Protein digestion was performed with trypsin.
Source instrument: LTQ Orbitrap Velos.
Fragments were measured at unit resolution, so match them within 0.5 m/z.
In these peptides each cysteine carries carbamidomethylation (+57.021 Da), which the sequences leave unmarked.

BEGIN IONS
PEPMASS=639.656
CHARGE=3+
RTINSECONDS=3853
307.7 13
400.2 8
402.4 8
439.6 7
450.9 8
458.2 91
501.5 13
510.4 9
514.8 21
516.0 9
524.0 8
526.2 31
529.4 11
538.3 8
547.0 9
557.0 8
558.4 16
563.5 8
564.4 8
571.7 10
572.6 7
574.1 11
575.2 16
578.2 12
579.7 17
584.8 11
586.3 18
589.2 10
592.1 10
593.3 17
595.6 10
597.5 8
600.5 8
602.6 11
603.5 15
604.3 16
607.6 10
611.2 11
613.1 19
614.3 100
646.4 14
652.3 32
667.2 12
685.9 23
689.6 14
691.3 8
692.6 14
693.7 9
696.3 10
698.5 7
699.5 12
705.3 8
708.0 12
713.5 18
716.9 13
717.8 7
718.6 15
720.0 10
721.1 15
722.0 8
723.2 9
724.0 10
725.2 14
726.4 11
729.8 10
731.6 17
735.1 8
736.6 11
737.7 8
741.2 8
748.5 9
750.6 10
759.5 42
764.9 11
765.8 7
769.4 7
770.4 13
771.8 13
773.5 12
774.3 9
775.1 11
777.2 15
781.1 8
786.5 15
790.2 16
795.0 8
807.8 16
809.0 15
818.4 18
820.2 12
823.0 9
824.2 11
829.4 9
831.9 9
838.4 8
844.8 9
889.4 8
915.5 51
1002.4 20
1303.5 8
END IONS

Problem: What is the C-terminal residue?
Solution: The residue is arginine (R).

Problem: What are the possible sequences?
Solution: GGADVFVENLPGFPDNIR (prob. 99%)

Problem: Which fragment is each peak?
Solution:
400.2	b5
402.4	y3
458.2	y8++
514.8	y9++
614.3	y5
646.4	b7
652.3	b13++
685.9	y12++
759.5	y13++
818.4	y7
889.4	b9
915.5	y8
1002.4	b10
1303.5	b13

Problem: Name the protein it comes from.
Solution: Adipocyte plasma membrane-associated protein (APMAP, Q3T0E5), residues 291 to 308.